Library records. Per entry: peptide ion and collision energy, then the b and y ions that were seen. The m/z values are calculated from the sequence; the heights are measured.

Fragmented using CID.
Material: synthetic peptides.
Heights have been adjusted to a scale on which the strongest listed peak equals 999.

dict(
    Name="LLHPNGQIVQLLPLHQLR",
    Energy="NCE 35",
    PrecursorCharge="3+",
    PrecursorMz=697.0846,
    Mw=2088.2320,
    msms={277.164: (20, "y4^2"), 364.234: (190, "b3"), 380.709: (10, "b7^2"), 382.232: (170, "y6^2"), 416.262: (50, "y3"), 437.251: (30, "b8^2"), 438.774: (60, "y7^2"), 461.287: (30, "b4"), 486.785: (70, "b9^2"), 495.316: (40, "y8^2"), 550.814: (190, "b10^2"), 553.320: (80, "y4"), 607.356: (400, "b11^2"), 608.880: (70, "y10^2"), 632.352: (10, "b6"), 663.898: (130, "b12^2"), 666.405: (50, "y5"), 712.425: (10, "b13^2"), 757.962: (20, "y13^2"), 760.410: (40, "b7"), 763.457: (969, "y6"), 814.983: (40, "y14^2"), 837.496: (40, "b15^2"), 863.510: (999, "y15^2"), 873.494: (80, "b8"), 876.541: (120, "y7"), 901.525: (40, "b16^2"), 958.067: (20, "b17^2"), 972.562: (110, "b9"), 988.581: (30, "y17^2"), 989.625: (90, "y8"), 1100.621: (80, "b10"), 1117.684: (50, "y9"), 1213.705: (40, "b11"), 1216.752: (10, "y10"), 1326.789: (50, "b12")}
)

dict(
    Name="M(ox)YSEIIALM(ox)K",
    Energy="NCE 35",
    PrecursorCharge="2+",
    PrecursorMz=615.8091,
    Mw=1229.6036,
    msms={294.148: (159, "y2"), 311.106: (393, "b2"), 398.138: (149, "b3"), 407.232: (223, "y3"), 478.269: (808, "y4"), 527.181: (159, "b4"), 591.353: (574, "y5"), 640.265: (276, "b5"), 704.438: (361, "y6"), 753.349: (308, "b6"), 824.386: (170, "b7"), 833.480: (436, "y7"), 920.512: (999, "y8"), 937.470: (128, "b8"), 1083.575: (53, "y9"), 1084.505: (106, "b9")}
)

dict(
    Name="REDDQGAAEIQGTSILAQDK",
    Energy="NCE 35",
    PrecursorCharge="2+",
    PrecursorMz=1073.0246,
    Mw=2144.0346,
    msms={390.198: (64, "y3"), 401.178: (234, "b3"), 461.235: (255, "y4"), 516.205: (999, "b4"), 574.320: (319, "y5"), 587.327: (106, "y11^2"), 607.276: (21, "b11^2"), 635.787: (21, "b12^2"), 644.263: (149, "b5"), 687.404: (85, "y6"), 701.285: (106, "b6"), 729.826: (64, "b14^2"), 772.322: (213, "b7"), 774.436: (234, "y7"), 786.368: (85, "b15^2"), 815.426: (42, "y16^2"), 842.910: (42, "b16^2"), 843.359: (298, "b8"), 872.939: (21, "y17^2"), 875.483: (106, "y8"), 878.429: (149, "b17^2"), 932.505: (468, "y9"), 942.458: (85, "b18^2"), 972.402: (978, "b9"), 994.974: (85, "y19^2"), 999.972: (213, "b19^2"), 1060.563: (191, "y10"), 1085.486: (383, "b10"), 1173.647: (531, "y11"), 1213.544: (723, "b11"), 1270.566: (191, "b12"), 1302.690: (234, "y12"), 1371.614: (234, "b13"), 1373.727: (149, "y13"), 1444.764: (85, "y14"), 1458.646: (128, "b14"), 1501.786: (106, "y15"), 1571.730: (617, "b15"), 1629.844: (808, "y16"), 1684.814: (489, "b16"), 1744.871: (404, "y17"), 1755.851: (446, "b17"), 1859.898: (64, "y18"), 1883.909: (170, "b18"), 1998.936: (170, "b19")}
)